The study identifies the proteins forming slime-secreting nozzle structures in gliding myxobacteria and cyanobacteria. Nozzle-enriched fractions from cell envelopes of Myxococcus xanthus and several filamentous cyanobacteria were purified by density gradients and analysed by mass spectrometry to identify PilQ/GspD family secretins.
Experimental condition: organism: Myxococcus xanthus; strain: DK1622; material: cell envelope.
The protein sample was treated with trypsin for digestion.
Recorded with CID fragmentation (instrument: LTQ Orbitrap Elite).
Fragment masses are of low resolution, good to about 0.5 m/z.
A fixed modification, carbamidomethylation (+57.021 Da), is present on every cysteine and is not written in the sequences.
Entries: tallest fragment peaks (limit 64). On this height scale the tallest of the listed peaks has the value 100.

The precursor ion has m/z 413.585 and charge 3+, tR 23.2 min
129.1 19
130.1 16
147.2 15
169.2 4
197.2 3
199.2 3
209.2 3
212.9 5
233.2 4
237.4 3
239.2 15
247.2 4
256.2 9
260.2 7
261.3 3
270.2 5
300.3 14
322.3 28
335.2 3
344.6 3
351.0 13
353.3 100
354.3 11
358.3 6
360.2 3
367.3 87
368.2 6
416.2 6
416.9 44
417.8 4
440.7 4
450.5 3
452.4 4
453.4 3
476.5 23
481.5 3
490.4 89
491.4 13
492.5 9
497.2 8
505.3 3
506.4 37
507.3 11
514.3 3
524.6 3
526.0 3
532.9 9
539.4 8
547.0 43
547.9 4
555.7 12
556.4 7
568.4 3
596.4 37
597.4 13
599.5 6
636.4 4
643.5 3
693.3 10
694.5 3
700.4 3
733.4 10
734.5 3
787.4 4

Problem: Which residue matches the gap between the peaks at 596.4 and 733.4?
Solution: The observed gap, 137.0, agrees with the residue mass of histidine (H), 137.1.

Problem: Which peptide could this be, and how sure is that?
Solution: VRPVSGHVFLK
Match probability: 0.99
Could also be: none

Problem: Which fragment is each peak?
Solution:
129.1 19 ?
130.1 16 ?
147.2 15 y1
169.2 4 ?
197.2 3 ?
199.2 3 ?
209.2 3 ?
212.9 5 ?
233.2 4 ?
237.4 3 ?
239.2 15 b2-NH3
247.2 4 ?
256.2 9 b2
260.2 7 y2
261.3 3 ?
270.2 5 b5^2+
300.3 14 ?
322.3 28 y5^2+
335.2 3 b3-H2O
344.6 3 ?
351.0 13 y6^2+
353.3 100 b3
354.3 11 b3 M+1
358.3 6 ?
360.2 3 ?
367.3 87 b7^2+
368.2 6 ?
416.2 6 ?
416.9 44 b8^2+
417.8 4 ?
440.7 4 ?
450.5 3 ?
452.4 4 b4
453.4 3 ?
476.5 23 ?
481.5 3 ?
490.4 89 b9^2+
491.4 13 ?
492.5 9 ?
497.2 8 ?
505.3 3 ?
506.4 37 y4
507.3 11 y4 M+1
514.3 3 ?
524.6 3 ?
526.0 3 ?
532.9 9 ?
539.4 8 b5
547.0 43 b10^2+
547.9 4 ?
555.7 12 ?
556.4 7 ?
568.4 3 ?
596.4 37 b6
597.4 13 b6 M+1
599.5 6 ?
636.4 4 ?
643.5 3 y5
693.3 10 ?
694.5 3 ?
700.4 3 y6
733.4 10 b7
734.5 3 b7 M+1
787.4 4 y7

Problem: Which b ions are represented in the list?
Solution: b2, b3, b4, b5, b6, b7, b8, b9 and b10.